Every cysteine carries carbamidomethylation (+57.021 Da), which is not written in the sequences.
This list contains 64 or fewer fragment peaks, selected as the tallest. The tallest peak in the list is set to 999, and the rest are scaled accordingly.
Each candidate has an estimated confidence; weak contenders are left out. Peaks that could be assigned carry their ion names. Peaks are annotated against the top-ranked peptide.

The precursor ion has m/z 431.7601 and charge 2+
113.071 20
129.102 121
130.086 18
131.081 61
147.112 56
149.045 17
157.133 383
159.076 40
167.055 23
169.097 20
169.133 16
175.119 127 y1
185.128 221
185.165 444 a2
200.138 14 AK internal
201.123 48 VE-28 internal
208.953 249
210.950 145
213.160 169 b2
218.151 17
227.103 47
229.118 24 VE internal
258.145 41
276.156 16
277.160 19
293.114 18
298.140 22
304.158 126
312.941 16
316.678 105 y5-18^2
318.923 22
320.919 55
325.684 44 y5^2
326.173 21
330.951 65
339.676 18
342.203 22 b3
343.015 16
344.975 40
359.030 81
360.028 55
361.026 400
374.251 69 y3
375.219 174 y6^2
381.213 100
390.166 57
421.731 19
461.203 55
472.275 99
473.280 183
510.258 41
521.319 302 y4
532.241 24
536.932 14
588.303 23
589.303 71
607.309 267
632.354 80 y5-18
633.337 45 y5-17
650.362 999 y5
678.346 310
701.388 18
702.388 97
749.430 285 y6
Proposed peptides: {"IVEFAKR": "very strong, 98%"}
Formula: C40H67N11O10
Calculated monoisotopic mass: 861.5072 Da
Precursor mass error: -1.8 ppm
Measured neutral mass: 861.506 Da

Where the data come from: The sample originates from Homo sapiens. Proteolysis was carried out with trypsin. Frag. method: HCD.